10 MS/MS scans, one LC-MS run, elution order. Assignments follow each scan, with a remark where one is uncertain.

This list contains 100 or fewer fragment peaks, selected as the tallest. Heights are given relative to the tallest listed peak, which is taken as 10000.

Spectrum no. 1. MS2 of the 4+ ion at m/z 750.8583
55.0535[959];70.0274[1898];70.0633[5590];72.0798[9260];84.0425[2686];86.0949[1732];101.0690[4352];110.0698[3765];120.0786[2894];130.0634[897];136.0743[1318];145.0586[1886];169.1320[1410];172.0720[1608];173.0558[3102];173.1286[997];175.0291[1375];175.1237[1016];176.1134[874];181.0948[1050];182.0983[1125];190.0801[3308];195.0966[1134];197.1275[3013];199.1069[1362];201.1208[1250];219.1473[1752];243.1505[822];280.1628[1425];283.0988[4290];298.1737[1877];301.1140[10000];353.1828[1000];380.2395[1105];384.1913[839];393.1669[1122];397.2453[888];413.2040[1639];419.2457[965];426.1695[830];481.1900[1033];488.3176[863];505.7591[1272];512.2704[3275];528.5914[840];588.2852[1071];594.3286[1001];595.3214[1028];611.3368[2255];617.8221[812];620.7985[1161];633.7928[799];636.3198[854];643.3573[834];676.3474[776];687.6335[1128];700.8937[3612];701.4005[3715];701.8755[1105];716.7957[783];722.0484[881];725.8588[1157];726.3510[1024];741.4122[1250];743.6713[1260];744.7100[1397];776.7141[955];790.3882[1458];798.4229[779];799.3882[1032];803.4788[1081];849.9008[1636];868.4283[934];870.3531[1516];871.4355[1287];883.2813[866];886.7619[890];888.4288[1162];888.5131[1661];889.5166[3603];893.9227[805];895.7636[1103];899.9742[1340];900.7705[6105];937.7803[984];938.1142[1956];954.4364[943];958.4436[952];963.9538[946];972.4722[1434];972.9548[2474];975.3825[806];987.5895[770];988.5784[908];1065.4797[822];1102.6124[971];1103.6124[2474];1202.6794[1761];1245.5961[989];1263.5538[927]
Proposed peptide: N(deam)GQPIYHFVGTSTFSEYTVVHTGC(cam)VAK
Estimated confidence: 65%
Other candidates: NGQ(deam)PIYHFVGTSTFSEYTVVHTGC(cam)VAK 5%
The fragments leave the site open.
Annotation (best match): 871.4355 = y8 | 617.8221 = y11++ | 725.8588 = y13++ | 799.3882 = y14++ | 849.9008 = y15++ | 972.4722 = y18++ | 1245.5961 = y22++ | 868.4283 = y23+++ | 900.7705 = y24+++ | 173.0558 = b2 | 301.1140 = b3 | 958.4436 = b8 | 1065.4797 = b19++ | 201.1208 = y2-NH3 | 790.3882 = y14-H2O++ | 963.9538 = y18-NH3++ | 283.0988 = b3-H2O | 145.0586 = a2 | 481.1900 = internal-SEYT | 70.0633 = immonium P | 72.0798 = immonium V | 86.0949 = immonium L/I | 110.0698 = immonium H | 120.0786 = immonium F | 136.0743 = immonium Y

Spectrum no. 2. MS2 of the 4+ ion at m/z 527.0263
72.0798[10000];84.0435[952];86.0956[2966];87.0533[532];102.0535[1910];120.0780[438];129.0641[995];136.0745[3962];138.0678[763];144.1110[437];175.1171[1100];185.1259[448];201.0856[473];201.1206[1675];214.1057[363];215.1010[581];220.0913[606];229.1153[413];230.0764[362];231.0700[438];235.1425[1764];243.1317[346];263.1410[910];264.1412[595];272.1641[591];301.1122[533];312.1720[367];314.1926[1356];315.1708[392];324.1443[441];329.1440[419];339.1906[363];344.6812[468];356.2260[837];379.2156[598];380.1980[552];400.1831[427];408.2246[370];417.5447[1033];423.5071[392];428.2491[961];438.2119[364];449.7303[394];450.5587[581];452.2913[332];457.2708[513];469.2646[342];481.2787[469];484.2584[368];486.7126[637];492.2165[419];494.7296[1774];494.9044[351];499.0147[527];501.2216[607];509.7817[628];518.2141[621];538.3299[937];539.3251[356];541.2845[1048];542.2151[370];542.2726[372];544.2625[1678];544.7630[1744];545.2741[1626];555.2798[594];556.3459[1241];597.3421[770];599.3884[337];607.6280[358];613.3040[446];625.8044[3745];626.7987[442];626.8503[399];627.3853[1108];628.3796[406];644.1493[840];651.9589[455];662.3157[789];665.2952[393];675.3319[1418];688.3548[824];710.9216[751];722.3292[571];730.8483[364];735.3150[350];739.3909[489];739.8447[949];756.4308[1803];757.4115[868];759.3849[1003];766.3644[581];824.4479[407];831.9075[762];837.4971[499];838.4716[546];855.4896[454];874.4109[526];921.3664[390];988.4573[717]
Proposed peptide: K(carb)LASLAEVYVNDAFGTAHR
Estimated confidence: 50%
Other candidates: (carb)-KLASLAEVYVNDAFGTAHR 35%
The fragments leave the site open.
Annotation (best match): 175.1171 = y1 | 312.1720 = y2 | 484.2584 = y4 | 541.2845 = y5 | 688.3548 = y6 | 344.6812 = y6++ | 759.3849 = y7 | 380.1980 = y7++ | 874.4109 = y8 | 988.4573 = y9 | 494.7296 = y9++ | 544.2625 = y10++ | 625.8044 = y11++ | 675.3319 = y12++ | 450.5587 = y12+++ | 739.8447 = y13++ | 831.9075 = y15++ | 607.6280 = y17+++ | 356.2260 = b3 | 556.3459 = b5 | 627.3853 = b6 | 314.1926 = b6++ | 756.4308 = b7 | 855.4896 = b8 | 428.2491 = b8++ | 509.7817 = b9++ | 730.8483 = y13-H2O++ | 766.3644 = y14-H2O++ | 538.3299 = b5-H2O | 539.3251 = b5-NH3 | 739.3909 = b7-NH3 | 837.4971 = b8-H2O | 838.4716 = b8-NH3 | 144.1110 = a1 | 599.3884 = a6 | 185.1259 = internal-LA | 201.0856 = internal-AE | 201.1206 = internal-SL | 229.1153 = internal-EV | 230.0764 = internal-ND | 301.1122 = internal-NDA | 329.1440 = internal-VND | 400.1831 = internal-VNDA | 72.0798 = immonium V | 84.0435 = immonium E-H2O | 86.0956 = immonium L/I | 102.0535 = immonium E | 120.0780 = immonium F | 136.0745 = immonium Y | 544.7630 = y10++ M+1

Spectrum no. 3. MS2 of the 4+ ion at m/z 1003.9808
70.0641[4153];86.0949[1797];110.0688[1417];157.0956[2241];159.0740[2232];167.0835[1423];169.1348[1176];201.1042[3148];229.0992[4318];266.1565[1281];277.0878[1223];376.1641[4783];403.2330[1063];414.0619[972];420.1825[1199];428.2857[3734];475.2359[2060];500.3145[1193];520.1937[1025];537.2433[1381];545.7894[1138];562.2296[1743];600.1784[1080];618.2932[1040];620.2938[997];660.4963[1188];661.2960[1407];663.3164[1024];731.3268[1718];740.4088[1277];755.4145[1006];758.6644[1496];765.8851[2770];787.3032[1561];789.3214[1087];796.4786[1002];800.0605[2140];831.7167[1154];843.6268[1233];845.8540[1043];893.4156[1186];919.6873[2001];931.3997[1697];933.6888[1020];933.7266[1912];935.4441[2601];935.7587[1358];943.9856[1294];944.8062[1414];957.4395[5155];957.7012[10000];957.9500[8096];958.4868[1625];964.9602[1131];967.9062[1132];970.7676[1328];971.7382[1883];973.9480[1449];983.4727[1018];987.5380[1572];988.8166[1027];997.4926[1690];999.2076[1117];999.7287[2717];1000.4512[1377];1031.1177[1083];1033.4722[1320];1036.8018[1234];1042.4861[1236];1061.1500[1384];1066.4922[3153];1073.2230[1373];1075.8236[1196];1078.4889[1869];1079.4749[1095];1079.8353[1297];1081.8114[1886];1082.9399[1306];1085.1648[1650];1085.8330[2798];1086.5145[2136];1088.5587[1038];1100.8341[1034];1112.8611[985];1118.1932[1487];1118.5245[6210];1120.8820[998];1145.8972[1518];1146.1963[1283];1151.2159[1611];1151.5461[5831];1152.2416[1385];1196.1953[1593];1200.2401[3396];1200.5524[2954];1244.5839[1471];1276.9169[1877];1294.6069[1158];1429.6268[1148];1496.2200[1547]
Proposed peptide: DAPMFVVGVNEHEYKPELNVVSNASC(cam)TTNC(cam)LAPLAK + a potassium ion in place of a proton (+37.956 Da) (site open)
Estimated confidence: 40%
Other candidates: none
Annotation: 428.2857 = y4 | 987.5380 = y9 | 1088.5587 = y10 | 1294.6069 = y23++ | 1085.1648 = y29+++ | 1118.1932 = y30+++ | 1151.2159 = y31+++ | 1200.2401 = y32+++ | 562.2296 = b5 | 661.2960 = b6 | 831.7167 = b22+++ | 893.4156 = b24+++ | 755.4145 = y7-NH3 | 159.0740 = a2 | 999.7287 = p-NH3++++ | 70.0641 = immonium P | 86.0949 = immonium L/I | 110.0688 = immonium H | 1151.5461 = y31+++ M+1

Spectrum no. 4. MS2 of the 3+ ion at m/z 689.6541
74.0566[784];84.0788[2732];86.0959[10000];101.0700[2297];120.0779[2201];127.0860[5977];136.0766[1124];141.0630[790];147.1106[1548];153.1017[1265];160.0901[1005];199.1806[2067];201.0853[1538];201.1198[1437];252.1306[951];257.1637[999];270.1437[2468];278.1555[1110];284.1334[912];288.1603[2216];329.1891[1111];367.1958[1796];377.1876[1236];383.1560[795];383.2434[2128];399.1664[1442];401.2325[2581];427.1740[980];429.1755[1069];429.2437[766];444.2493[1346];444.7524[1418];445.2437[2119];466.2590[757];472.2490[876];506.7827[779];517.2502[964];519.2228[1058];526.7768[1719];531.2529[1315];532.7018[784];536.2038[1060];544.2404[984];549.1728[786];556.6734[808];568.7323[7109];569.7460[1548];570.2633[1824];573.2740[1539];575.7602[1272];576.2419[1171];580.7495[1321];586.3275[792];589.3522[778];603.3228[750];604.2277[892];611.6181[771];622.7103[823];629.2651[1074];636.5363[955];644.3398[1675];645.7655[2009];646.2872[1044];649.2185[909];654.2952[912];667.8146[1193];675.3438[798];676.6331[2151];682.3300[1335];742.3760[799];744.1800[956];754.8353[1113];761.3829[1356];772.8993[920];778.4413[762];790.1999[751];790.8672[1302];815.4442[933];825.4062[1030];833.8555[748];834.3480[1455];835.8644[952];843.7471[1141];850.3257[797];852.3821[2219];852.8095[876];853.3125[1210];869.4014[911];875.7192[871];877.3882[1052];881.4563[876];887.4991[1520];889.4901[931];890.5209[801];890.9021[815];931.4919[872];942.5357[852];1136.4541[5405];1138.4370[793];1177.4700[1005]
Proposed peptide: SSILMDIK(carb)PWDDETDMK
Estimated confidence: 40%
Other candidates: none
Annotation: 147.1106 = y1 | 278.1555 = y2 | 853.3125 = y7 | 427.1740 = y7++ | 1136.4541 = y9 | 568.7323 = y9++ | 654.2952 = y10++ | 833.8555 = y13++ | 288.1603 = b3 | 401.2325 = b4 | 931.4919 = b8 | 645.7655 = y10-NH3++ | 270.1437 = b3-H2O | 742.3760 = b7-H2O | 399.1664 = internal-PWD | 570.2633 = internal-K(carb)PWD | 86.0959 = immonium L/I

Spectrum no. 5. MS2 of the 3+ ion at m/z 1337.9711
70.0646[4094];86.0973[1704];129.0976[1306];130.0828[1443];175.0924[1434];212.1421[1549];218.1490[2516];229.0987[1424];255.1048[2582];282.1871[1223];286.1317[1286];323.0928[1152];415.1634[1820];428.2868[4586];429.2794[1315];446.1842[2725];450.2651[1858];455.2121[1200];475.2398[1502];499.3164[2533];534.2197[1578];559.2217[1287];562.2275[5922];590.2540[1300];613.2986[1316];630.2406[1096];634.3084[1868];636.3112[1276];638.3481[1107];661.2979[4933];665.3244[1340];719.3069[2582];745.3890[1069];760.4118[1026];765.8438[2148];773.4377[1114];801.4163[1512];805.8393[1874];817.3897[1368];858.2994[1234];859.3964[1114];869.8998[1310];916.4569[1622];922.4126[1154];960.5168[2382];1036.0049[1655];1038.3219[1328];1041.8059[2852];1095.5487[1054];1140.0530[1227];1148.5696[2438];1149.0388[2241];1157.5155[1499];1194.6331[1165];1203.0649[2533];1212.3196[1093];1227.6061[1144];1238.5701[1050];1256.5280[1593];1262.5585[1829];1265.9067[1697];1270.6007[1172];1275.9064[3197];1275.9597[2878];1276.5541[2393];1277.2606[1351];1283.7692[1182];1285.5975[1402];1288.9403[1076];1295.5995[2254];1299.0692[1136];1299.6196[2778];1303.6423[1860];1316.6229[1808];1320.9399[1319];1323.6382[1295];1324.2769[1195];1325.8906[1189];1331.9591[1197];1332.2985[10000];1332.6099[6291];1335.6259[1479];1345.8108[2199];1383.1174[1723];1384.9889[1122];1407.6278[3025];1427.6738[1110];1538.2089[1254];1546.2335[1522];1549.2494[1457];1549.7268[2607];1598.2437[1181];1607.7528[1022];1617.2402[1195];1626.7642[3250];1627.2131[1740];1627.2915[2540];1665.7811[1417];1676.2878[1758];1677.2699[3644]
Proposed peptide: DAPMFVVGVNEHEYKPELDIVSNASC(cam)TTNC(cam)LAPLAK with a sodium ion in place of a proton (+21.982 Da) (unlocalised)
Estimated confidence: 40%
Other candidates: none
Annotation: 218.1490 = y2 | 428.2868 = y4 | 499.3164 = y5 | 1335.6259 = y12 | 1607.7528 = y15 | 1598.2437 = y28++ | 1626.7642 = y29++ | 1676.2878 = y30++ | 1299.6196 = y35+++ | 415.1634 = b4 | 562.2275 = b5 | 661.2979 = b6 | 817.3897 = b8 | 916.4569 = b9 | 805.8393 = b14++ | 869.8998 = b15++ | 1203.0649 = b21++ | 1331.9591 = p-H2O+++ | 1332.2985 = p-NH3+++ | 455.2121 = internal-PELD | 70.0646 = immonium P | 86.0973 = immonium L/I

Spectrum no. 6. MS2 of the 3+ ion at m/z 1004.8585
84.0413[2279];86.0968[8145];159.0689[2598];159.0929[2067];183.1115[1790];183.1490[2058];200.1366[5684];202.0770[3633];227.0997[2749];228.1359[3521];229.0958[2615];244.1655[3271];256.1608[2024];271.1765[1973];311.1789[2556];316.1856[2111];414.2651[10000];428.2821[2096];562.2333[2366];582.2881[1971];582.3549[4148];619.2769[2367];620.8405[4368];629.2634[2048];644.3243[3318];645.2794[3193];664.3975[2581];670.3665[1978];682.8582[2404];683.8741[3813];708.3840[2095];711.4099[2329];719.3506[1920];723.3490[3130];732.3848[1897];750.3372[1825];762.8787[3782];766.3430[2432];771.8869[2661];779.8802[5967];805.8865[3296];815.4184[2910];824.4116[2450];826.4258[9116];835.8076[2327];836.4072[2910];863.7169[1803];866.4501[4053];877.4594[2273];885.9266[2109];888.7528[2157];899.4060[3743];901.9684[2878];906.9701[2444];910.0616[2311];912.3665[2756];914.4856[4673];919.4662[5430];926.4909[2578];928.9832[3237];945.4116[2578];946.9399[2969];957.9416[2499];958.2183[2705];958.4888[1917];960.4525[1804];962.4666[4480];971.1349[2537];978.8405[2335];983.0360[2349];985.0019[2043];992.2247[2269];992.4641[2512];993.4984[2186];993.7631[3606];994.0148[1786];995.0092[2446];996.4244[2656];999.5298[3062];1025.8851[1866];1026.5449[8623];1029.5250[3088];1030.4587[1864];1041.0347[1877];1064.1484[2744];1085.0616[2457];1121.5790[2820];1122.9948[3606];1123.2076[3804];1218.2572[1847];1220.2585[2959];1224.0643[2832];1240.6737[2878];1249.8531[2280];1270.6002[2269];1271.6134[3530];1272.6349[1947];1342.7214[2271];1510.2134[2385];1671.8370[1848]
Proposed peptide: NITTDVK(carb)VDTNSNLLTTITVDEPAPGLK
Estimated confidence: 85%
Other candidates: none
Annotation: 414.2651 = y4 | 582.3549 = y6 | 711.4099 = y7 | 826.4258 = y8 | 1026.5449 = y10 | 1240.6737 = y12 | 620.8405 = y12++ | 1342.7214 = y25++ | 228.1359 = b2 | 644.3243 = b6 | 815.4184 = b7 | 914.4856 = b8 | 1029.5250 = b9 | 723.3490 = b13++ | 779.8802 = b14++ | 1671.8370 = b15 | 994.0148 = b18++ | 1041.0347 = y20-H2O++ | 928.9832 = b17-NH3++ | 985.0019 = b18-H2O++ | 1085.0616 = b20-H2O++ | 200.1366 = a2 | 316.1856 = internal-ITT | 86.0968 = immonium L/I

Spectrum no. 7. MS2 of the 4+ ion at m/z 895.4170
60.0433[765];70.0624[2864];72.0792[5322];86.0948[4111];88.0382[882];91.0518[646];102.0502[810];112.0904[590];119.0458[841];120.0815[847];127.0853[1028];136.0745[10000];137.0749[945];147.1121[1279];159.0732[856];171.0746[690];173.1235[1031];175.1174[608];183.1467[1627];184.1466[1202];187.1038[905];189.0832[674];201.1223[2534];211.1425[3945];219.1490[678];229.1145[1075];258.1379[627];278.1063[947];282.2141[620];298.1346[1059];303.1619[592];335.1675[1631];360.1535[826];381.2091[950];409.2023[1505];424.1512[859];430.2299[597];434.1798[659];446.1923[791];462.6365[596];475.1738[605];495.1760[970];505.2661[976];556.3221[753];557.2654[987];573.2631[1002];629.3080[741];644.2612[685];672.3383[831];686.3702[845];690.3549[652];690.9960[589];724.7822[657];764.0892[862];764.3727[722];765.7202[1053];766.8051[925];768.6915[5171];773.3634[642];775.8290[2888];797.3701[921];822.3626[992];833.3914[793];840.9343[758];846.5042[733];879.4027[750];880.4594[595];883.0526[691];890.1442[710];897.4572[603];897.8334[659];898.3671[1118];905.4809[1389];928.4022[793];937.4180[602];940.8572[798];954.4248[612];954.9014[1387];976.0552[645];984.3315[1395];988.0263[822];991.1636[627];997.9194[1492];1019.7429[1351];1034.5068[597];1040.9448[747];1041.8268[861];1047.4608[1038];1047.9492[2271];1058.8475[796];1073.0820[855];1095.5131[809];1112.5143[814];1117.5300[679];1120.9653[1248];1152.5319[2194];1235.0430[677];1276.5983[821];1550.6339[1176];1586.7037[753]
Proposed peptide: DLYK(carb)SFVSEYPIVSIEDPFDQDDWEHYAK
Estimated confidence: 35%
Other candidates: none
Annotation: 147.1121 = y1 | 381.2091 = y3 | 833.3914 = y6 | 1550.6339 = y12 | 775.8290 = y12++ | 954.4248 = y15++ | 997.9194 = y16++ | 1047.4608 = y17++ | 1152.5319 = y19++ | 768.6915 = y19+++ | 1117.5300 = y27+++ | 229.1145 = b2 | 797.3701 = b6 | 1112.5143 = b9 | 629.3080 = y5-H2O | 1095.5131 = b9-NH3 | 88.0382 = a1 | 201.1223 = a2 | 183.1467 = internal-PI-CO | 211.1425 = internal-PI | 335.1675 = internal-YK(carb) | 360.1535 = internal-DPF | 60.0433 = immonium S | 70.0624 = immonium P | 72.0792 = immonium V | 86.0948 = immonium L/I | 120.0815 = immonium F | 136.0745 = immonium Y

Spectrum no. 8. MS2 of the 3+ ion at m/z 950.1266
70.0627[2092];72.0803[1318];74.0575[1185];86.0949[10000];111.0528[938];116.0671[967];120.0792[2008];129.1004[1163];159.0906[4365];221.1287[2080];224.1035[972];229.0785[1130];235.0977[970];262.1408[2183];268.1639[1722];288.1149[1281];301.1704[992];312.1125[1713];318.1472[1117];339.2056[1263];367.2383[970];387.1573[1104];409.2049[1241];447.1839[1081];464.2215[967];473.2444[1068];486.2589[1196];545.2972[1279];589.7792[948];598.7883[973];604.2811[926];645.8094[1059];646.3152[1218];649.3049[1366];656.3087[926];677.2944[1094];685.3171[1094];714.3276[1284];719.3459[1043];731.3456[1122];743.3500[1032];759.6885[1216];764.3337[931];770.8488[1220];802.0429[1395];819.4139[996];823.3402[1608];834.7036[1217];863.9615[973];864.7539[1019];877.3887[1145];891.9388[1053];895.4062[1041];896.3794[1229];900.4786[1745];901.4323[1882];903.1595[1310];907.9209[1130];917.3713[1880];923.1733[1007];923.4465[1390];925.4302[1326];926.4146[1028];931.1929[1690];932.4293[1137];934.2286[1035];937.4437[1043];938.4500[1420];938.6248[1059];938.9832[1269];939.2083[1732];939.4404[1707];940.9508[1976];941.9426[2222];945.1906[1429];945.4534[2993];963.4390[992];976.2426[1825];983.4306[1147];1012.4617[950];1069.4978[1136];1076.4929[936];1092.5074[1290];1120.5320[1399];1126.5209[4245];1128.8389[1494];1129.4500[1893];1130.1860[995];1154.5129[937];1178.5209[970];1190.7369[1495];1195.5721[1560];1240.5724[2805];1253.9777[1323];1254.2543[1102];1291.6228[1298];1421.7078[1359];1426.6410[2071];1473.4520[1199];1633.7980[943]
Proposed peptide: unidentified

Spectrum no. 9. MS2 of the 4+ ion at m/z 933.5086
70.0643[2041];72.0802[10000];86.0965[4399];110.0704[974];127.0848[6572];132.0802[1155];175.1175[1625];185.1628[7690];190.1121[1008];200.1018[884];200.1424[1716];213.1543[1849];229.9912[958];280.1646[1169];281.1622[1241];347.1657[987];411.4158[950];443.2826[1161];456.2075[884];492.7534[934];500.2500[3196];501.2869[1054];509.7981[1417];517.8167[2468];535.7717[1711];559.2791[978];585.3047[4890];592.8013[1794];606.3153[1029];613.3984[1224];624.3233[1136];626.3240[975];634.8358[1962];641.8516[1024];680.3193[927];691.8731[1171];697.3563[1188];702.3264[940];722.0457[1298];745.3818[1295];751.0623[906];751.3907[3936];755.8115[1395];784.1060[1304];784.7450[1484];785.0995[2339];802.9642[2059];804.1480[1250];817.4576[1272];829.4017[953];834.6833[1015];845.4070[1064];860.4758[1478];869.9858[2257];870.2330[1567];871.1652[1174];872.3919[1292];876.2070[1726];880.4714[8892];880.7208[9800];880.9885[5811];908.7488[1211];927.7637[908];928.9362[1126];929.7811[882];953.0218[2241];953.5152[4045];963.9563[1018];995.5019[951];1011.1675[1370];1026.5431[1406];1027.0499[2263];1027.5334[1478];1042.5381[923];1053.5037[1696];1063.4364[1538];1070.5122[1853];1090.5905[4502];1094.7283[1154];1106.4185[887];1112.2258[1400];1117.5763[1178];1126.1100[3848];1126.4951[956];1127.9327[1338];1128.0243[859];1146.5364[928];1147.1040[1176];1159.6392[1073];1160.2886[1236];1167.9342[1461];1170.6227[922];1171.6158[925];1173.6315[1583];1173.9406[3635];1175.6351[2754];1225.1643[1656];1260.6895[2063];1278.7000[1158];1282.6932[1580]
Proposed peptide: no reliable match

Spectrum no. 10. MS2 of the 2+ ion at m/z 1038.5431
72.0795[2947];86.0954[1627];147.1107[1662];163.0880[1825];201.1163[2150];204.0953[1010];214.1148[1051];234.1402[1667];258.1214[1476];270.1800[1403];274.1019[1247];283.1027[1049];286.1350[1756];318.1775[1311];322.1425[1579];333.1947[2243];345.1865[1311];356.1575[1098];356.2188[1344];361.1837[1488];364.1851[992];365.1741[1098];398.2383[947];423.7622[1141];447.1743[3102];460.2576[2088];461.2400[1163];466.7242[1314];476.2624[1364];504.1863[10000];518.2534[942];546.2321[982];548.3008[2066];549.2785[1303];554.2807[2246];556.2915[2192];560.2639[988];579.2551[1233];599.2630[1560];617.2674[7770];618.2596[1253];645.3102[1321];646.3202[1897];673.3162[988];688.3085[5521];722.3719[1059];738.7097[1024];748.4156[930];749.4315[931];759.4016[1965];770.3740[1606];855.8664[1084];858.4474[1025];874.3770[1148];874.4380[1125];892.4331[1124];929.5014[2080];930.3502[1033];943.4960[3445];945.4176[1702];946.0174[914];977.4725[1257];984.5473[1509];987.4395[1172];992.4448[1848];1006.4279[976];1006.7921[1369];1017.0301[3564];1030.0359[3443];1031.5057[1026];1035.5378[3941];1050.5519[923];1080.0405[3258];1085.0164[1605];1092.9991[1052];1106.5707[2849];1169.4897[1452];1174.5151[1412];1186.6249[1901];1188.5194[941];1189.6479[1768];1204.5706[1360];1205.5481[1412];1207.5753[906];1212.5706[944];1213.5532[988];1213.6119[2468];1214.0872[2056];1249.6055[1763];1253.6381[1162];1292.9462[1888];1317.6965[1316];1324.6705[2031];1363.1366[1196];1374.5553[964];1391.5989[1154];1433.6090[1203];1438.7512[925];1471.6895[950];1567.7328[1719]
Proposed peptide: (carb)-FGIVEGLMTTVHSITATQK
Estimated confidence: 90%
Other candidates: none
Annotation: 147.1107 = y1 | 548.3008 = y5 | 748.4156 = y7 | 984.5473 = y9 | 1186.6249 = y11 | 1317.6965 = y12 | 858.4474 = y16++ | 943.4960 = y18++ | 361.1837 = b3 | 460.2576 = b4 | 646.3202 = b6 | 759.4016 = b7 | 163.0880 = a1 | 333.1947 = a3 | 1030.0359 = p-NH3++ | 72.0795 = immonium V | 86.0954 = immonium L/I

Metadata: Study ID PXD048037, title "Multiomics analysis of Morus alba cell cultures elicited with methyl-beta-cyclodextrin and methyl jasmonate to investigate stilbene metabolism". Derived from Morus alba. Sample conditions: material: suspension culture cells; extract: total protein, phenol extraction, tryptic digest. Digestion of the proteins employed trypsin. How were the spectra acquired? On 6550 iFunnel Q-TOF LC/MS, using CID.